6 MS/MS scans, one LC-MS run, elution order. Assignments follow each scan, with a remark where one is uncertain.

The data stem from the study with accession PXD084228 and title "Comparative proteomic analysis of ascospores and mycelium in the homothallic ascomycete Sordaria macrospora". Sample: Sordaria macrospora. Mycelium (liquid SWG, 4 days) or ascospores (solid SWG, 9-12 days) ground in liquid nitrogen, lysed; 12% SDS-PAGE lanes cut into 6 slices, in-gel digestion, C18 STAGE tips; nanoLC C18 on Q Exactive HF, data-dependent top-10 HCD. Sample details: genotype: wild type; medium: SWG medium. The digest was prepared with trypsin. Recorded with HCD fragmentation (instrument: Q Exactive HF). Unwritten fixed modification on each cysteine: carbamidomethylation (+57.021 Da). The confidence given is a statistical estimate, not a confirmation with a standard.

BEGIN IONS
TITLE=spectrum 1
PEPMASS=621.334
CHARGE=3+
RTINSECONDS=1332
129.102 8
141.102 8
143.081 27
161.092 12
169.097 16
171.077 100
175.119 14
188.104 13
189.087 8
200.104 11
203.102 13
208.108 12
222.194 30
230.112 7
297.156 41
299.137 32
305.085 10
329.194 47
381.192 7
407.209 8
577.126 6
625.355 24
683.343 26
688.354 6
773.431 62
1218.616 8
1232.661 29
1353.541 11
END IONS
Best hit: STQPAQPSLLRPQEGPR
How sure: fairly confident
Calculated monoisotopic mass: 1860.9806 Da | Explained intensity: 68% | Protein: Nucleoporin Nup159/Nup146 N-terminal domain-containing protein (SMACR_04904, A0A8S8ZPS7)
Explained peaks:
* 141.102 = int(PA-CO)
* 161.092 = a2
* 169.097 = int(PA)
* 171.077 = b2-H2O
* 175.119 = y1
* 189.087 = b2
* 200.104 = int(AQ)
* 230.112 = int(TQ)
* 297.156 = int(QPA)
* 299.137 = b3-H2O
* 329.194 = y3
* 625.355 = y11^2
* 683.343 = y6
* 773.431 = y14^2

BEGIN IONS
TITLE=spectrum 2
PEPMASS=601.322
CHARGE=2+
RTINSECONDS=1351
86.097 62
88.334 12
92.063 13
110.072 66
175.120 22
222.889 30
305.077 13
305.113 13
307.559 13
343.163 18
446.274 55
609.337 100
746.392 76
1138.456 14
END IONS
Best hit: LDNLHYSALR
How sure: confident
Calculated monoisotopic mass: 1200.6251 Da | Explained intensity: 79% | Protein: Sulfite reductase [NADPH] subunit beta (SMACR_07163, A0A8S8ZTY8)
Explained peaks:
* 86.097 = imm. L/I
* 110.072 = imm. H
* 175.120 = y1
* 343.163 = b3
* 446.274 = y4
* 609.337 = y5
* 746.392 = y6

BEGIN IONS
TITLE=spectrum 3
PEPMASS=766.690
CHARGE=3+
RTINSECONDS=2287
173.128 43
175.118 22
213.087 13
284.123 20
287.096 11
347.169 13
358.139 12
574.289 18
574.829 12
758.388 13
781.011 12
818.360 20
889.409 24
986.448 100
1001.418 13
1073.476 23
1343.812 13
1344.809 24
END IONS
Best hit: SLNGDALSPSPDASPAEDNIGDR
How sure: fairly confident
Calculated monoisotopic mass: 2297.0408 Da | Explained intensity: 76% | Protein: DEAD/DEAH box helicase (SMACR_01134, A0A8S8ZM46)
Explained peaks:
* 173.128 = a2
* 175.118 = y1
* 213.087 = int(PD)
* 284.123 = int(PDA)
* 287.096 = int(NGD)
* 347.169 = y3
* 574.289 = y5
* 818.360 = y7
* 889.409 = y8
* 986.448 = y9
* 1073.476 = y10

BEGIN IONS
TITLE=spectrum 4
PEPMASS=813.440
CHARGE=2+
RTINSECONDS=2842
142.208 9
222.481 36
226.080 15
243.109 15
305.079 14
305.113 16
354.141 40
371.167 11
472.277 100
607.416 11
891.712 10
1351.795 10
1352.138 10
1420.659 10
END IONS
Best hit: QNQITEVIEVPVEK
How sure: tentative
Explained peaks:
* 226.080 = b2-NH3
* 243.109 = b2
* 354.141 = b3-NH3
* 371.167 = b3
* 472.277 = y4

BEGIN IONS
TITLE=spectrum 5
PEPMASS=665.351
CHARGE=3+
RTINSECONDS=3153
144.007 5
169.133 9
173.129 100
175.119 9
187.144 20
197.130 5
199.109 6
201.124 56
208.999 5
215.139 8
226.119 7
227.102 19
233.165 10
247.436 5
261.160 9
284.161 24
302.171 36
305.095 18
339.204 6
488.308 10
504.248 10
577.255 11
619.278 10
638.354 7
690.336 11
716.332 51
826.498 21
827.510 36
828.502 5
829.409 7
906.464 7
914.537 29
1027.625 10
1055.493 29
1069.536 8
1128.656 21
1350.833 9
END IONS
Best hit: TVTPIAQLDPELPDQNSR
How sure: fairly confident
Calculated monoisotopic mass: 1993.0116 Da | Explained intensity: 53% | Protein: Telomeric single stranded DNA binding POT1/Cdc13 domain-containing protein (SMACR_02602, A0A8S9A5N0)
Explained peaks:
* 173.129 = a2
* 175.119 = y1
* 199.109 = int(TP)
* 201.124 = b2
* 227.102 = int(PE)
* 284.161 = b3-H2O
* 302.171 = b3
* 504.248 = y4
* 577.255 = y10-NH3^2
* 619.278 = y5
* 638.354 = int(PIAQLD)
* 716.332 = y6
* 829.409 = y7

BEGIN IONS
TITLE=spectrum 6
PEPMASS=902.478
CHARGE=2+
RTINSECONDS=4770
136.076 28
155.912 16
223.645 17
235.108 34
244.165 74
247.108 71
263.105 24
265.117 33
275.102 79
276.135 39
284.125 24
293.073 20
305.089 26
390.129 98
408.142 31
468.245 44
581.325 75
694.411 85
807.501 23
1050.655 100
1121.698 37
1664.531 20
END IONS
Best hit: EYDFQAPADLAILLPK
How sure: fairly confident
Calculated monoisotopic mass: 1802.9455 Da | Explained intensity: 72% | Protein: Clustered mitochondria protein homolog (CLU1, A0A8S8ZTN5)
Explained peaks:
* 136.076 = imm. Y
* 235.108 = int(DF-CO)
* 244.165 = y2
* 263.105 = int(DF)
* 265.117 = a2
* 275.102 = b2-H2O
* 276.135 = int(FQ)
* 284.125 = int(PAD)
* 390.129 = b3-H2O
* 408.142 = b3
* 468.245 = int(PADLA)
* 581.325 = int(PADLAI)
* 1050.655 = y10
* 1121.698 = y11